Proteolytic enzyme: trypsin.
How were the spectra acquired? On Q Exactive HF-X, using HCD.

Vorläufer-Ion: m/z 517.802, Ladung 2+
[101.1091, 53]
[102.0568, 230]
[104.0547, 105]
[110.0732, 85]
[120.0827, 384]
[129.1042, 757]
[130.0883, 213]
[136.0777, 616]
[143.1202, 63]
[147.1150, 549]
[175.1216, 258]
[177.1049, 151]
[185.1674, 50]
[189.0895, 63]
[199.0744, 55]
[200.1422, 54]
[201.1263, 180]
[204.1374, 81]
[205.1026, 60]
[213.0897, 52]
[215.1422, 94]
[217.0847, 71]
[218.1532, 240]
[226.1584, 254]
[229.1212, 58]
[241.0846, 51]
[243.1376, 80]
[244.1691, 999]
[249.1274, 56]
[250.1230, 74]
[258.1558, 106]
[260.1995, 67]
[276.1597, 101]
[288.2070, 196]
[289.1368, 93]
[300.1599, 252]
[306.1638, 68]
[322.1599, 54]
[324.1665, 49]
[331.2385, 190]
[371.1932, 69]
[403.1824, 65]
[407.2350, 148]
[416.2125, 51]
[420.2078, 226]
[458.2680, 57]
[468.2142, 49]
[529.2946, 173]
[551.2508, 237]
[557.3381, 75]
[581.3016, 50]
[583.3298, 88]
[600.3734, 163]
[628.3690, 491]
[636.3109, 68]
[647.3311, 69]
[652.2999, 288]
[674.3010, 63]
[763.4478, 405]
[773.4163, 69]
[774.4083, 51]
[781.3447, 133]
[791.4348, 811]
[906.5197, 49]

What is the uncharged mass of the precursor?
1033.589 Da, i.e. (m/z − 1.00728) × 2.

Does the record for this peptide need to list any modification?
No, nothing to report.

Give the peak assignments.
244.17 y2+; 791.43 b6+; 129.10 y1-H2O+; 136.08 imm Y; 147.12 y1+; 628.37 b5+; 226.16 y2-H2O+; 130.09 y1-NH3+; 529.29 b4+; 600.37 a5+; 407.24 y3+; 104.05 imm M; 773.42 b6-H2O+; 101.11 imm K; 416.21 b3+; 774.41 b6-NH3+

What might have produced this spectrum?
RMQLVYPK
Match probability: 0.98
Likely co-fragmented peptide: KIESVSEETMNMR (3+, m/z 518.59): 175.12 y1+; 306.16 y2+; 420.21 y3+; 458.27 b4+; 551.25 y4+; 557.34 b5+; 652.30 y5+; 781.34 y6+